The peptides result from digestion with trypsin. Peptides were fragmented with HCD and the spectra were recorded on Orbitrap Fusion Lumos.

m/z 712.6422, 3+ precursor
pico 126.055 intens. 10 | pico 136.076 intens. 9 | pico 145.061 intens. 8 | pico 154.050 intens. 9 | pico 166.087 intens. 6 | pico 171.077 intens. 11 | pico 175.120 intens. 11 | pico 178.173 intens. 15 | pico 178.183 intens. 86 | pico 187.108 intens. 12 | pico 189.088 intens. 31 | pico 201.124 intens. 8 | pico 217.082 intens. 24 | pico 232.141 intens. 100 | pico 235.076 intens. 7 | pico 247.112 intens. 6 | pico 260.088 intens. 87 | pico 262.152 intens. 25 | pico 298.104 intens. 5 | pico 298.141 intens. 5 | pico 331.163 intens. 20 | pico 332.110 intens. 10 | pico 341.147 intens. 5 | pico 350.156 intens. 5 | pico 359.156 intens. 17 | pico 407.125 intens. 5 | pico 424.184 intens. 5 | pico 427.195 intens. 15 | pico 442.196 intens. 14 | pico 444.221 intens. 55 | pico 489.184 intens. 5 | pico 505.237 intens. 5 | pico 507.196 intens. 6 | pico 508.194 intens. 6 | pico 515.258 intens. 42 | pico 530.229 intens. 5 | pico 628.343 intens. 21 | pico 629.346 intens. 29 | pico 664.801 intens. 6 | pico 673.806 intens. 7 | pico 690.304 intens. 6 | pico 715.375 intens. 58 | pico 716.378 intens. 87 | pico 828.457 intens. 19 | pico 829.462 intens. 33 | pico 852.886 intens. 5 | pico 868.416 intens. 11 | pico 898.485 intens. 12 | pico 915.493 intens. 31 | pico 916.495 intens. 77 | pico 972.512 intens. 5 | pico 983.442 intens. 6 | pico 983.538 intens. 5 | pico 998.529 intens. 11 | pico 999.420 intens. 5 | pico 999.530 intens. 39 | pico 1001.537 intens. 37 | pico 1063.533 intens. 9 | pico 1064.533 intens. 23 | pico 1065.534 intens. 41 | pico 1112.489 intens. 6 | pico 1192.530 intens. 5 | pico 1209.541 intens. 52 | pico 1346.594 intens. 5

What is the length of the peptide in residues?
18 residues in total.

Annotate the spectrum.
175.120 → y1
262.152 → y2
505.237 → y4
868.416 → y7
983.442 → y8
1112.489 → y9
1209.541 → y10
1346.594 → y11
673.806 → y11(2+)
217.082 → b2
332.110 → b3
664.801 → y11-H2O(2+)
189.088 → a2
136.076 → immonium Y

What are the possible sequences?
SEDTDLEHPEDSYLQDSR (confidence 0.99)

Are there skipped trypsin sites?
It has none.

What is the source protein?
Calmin (Clmn, Q8C5W0, Mus musculus), residues 763 to 780.